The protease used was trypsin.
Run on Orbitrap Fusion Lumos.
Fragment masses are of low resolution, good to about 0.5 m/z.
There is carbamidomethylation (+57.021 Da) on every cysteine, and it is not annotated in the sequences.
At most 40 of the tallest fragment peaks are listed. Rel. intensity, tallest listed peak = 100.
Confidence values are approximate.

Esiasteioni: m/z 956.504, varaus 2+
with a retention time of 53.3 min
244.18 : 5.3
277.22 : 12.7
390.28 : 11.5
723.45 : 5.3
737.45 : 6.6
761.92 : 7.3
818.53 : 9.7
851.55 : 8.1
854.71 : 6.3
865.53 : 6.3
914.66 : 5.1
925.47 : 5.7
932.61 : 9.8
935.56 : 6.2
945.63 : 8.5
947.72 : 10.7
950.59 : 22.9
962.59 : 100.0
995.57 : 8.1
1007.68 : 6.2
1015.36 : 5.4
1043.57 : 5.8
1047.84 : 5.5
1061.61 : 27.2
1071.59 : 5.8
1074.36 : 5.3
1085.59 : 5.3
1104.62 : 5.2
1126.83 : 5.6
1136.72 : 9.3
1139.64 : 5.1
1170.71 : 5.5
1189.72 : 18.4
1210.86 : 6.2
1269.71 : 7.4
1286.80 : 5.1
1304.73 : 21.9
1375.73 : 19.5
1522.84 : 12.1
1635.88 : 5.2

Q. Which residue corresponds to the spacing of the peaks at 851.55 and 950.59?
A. Gap: 99.04 | Match: valine (V) | Residue mass: 99.07

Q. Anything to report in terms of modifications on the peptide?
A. No modifications to list.

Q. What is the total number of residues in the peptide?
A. It contains 16 residues.

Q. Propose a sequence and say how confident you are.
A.
1) FELFADKVPKTAENFR - confident, 99%

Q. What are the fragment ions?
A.
mz,ion
962.59,y8
1061.61,y9
950.59,b8
1304.73,y11
1375.73,y12
1189.72,y10
277.22,b2
1522.84,y13
390.28,b3
947.72,parent-H2O++
932.61,b8-H2O
818.53,y14++
945.63,y8-NH3
851.55,b7
761.92,y13++
737.45,y6
865.53,y7
1043.57,y9-H2O
723.45,b6
1635.88,y14
1286.80,y11-H2O

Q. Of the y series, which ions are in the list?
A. y6, y7, y8, y9, y10, y11, y12, y13 and y14.

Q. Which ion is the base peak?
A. m/z 962.59 corresponds to y8, i.e. the last 8 residues (PKTAENFR), charge 1+.

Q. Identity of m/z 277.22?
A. The ion b2 gives the peak at m/z 277.22; it corresponds to the first 2 residues (FE), charge 1+.

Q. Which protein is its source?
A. Peptidyl-prolyl cis-trans isomerase (PPIA, A0A6J0UGD9), residues 22 to 37.